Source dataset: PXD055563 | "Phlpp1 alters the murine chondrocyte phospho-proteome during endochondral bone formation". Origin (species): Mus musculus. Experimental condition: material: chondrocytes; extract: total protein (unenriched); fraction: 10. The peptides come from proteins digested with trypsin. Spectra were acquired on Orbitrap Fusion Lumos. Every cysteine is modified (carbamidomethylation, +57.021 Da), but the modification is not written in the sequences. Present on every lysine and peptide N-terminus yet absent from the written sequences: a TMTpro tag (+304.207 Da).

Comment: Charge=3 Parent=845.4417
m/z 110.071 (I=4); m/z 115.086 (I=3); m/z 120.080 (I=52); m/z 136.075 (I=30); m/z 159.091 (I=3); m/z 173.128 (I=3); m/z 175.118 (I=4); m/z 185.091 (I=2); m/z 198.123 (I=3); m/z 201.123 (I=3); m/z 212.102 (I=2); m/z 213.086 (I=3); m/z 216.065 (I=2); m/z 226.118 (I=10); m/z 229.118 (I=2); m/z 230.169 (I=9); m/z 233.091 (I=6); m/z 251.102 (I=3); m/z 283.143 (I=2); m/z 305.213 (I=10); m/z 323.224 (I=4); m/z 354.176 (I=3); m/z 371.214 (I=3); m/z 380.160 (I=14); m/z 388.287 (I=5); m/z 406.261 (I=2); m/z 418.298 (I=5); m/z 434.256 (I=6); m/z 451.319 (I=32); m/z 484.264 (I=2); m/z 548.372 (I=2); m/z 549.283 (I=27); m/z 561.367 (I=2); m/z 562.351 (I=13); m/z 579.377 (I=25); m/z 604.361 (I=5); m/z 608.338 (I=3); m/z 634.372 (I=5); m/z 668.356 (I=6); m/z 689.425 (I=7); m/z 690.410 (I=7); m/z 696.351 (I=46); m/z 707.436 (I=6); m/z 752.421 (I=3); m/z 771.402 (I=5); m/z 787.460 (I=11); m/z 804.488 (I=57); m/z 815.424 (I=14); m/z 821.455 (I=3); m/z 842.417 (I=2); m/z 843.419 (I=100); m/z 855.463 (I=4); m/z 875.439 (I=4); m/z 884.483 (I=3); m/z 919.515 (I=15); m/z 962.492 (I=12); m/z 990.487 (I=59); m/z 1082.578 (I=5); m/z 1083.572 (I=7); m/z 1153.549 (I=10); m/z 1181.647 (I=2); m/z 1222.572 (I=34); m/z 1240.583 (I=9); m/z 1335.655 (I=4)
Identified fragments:
ion	m/z
imm F	120.080
imm Y	136.075
SL-CO internal	173.128
DP-CO internal	185.091
PQ-CO internal	198.123
SL internal	201.123
DP internal	213.086
PQ internal	226.118
YS-H2O internal	233.091
YS internal	251.102
intact tag	305.213
PQQ internal	354.176
a1	406.261
b1	434.256
y1	451.319
b2	549.283
y2-H2O	561.367
y2-NH3	562.351
y2	579.377
a3	668.356
y3-H2O	689.425
y3-NH3	690.410
b3	696.351
y3	707.436
y4-NH3	787.460
y4	804.488
a4	815.424
b4	843.419
y5	919.515
a5	962.492
b5	990.487
y6	1082.578
b6	1153.549
y7	1181.647
b7-H2O	1222.572
b7	1240.583
b8-H2O	1335.655
Likeliest peptide: EDFFFYSLVYDPQQK [99%]
Calculated monoisotopic mass: 2533.3026 Da
Precursor error: +0.3 ppm
Backbone bonds with an ion: 14 of 14
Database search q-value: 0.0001
Precursor neutral mass: 2533.303 Da
Stretches of unproven order: none